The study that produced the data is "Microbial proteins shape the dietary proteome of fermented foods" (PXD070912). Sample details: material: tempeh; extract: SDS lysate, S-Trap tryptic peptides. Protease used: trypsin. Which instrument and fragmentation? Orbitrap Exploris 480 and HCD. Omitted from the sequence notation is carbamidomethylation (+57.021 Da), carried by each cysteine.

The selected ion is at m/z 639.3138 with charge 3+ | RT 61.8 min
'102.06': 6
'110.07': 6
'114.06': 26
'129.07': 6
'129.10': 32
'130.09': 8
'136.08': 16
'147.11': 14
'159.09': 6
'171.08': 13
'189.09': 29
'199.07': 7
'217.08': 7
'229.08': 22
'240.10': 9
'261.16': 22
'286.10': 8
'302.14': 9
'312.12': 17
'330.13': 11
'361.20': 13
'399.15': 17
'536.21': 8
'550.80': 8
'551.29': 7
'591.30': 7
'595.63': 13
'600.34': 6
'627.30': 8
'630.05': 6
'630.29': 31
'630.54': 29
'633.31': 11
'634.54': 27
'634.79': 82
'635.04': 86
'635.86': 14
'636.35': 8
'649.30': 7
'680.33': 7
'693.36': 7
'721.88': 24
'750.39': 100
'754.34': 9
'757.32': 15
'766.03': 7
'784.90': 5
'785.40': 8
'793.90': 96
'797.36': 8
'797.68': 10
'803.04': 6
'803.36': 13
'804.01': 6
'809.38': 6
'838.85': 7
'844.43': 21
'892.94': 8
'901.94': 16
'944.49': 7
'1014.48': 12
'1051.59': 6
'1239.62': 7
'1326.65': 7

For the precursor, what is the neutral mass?
Take the m/z, subtract 1.00728, multiply what remains by 3, and you get 1914.920 Da.

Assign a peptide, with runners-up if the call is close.
[+42.0106]-ADTSGGDAVRPVVICDNK
Confidence in the match: 0.99

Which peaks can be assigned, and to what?
  114.06 b1
  129.10 y1-H2O
  130.09 y1-NH3
  147.11 y1
  171.08 internal TS-H2O
  189.09 internal TS
  199.07 internal DT-H2O
  217.08 internal DT
  229.08 b2
  261.16 y2
  302.14 a3
  312.12 b3-H2O
  330.13 b3
  399.15 b4-H2O
  536.21 y4
  550.80 y9 2+
  600.34 y10 2+
  633.31 prec-H2O 3+
  635.86 y11 2+
  649.30 y5
  693.36 y12 2+
  721.88 y13 2+
  750.39 y14 2+
  784.90 y15-H2O 2+
  785.40 y15-NH3 2+
  793.90 y15 2+
  844.43 y16 2+
  892.94 y17-H2O 2+
  901.94 y17 2+
  944.49 y8

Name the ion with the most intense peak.
The signal at m/z 750.39 corresponds to y14 2+, namely the last 14 residues (GGDAVRPVVICDNK), charge 2+.

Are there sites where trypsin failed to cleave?
Missed cleavages: none.

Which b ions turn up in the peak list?
b1, b2 and b3.

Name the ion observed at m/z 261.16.
mz=261.16; ion=y2; description=the last 2 residues (NK), charge 1+